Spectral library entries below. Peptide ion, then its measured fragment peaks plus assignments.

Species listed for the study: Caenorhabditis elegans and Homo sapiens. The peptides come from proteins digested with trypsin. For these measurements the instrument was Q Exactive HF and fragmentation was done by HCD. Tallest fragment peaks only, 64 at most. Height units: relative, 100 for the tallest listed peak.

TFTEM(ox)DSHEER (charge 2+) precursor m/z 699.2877
mz[1149.444]=14 y(9)
mz[1085.450]=25 y(9)-64
mz[1048.410]=4 y(8)
mz[984.399]=13 y(8)-64
mz[919.358]=10 y(7)
mz[855.365]=20 y(7)-64
mz[772.322]=15 y(6)
mz[690.278]=4 p-18^2
mz[681.289]=7
mz[667.279]=4
mz[659.263]=7
mz[658.284]=9
mz[657.297]=24 y(5)
mz[635.296]=6
mz[617.266]=4
mz[602.351]=5
mz[582.268]=4
mz[575.230]=17 y(9)^2
mz[570.261]=10 y(4)
mz[566.224]=5 y(9)-18^2
mz[548.217]=5
mz[543.229]=12 y(9)-64^2
mz[534.219]=6
mz[524.706]=4 y(8)^2
mz[515.699]=5 y(8)-18^2
mz[483.701]=6
mz[460.181]=4 y(7)^2
mz[433.204]=9 y(3)
mz[428.176]=5
mz[360.159]=3
mz[350.171]=8 b(3)
mz[332.161]=4 b(3)-18
mz[315.202]=17
mz[304.162]=22 y(2)
mz[286.140]=5
mz[284.161]=4
mz[274.186]=9
mz[271.075]=6
mz[258.144]=4
mz[249.124]=33 b(2)
mz[240.095]=4
mz[231.097]=7 internal TE
mz[230.114]=5
mz[225.099]=4 internal SH
mz[221.129]=100 a(2)
mz[213.088]=6 internal TE-18
mz[210.051]=9
mz[203.101]=5 internal TE-28
mz[185.092]=5
mz[177.103]=4
mz[176.107]=4
mz[175.119]=33 y(1)
mz[158.093]=5 y(1)-17
mz[147.113]=12
mz[129.102]=11
mz[129.066]=3
mz[120.081]=15 imm F
mz[116.082]=4
mz[115.087]=4
mz[113.784]=4
mz[112.087]=6 imm R-17
mz[110.072]=10 imm H
mz[102.055]=4 imm E
mz[101.072]=5
Chance of being right: 0.99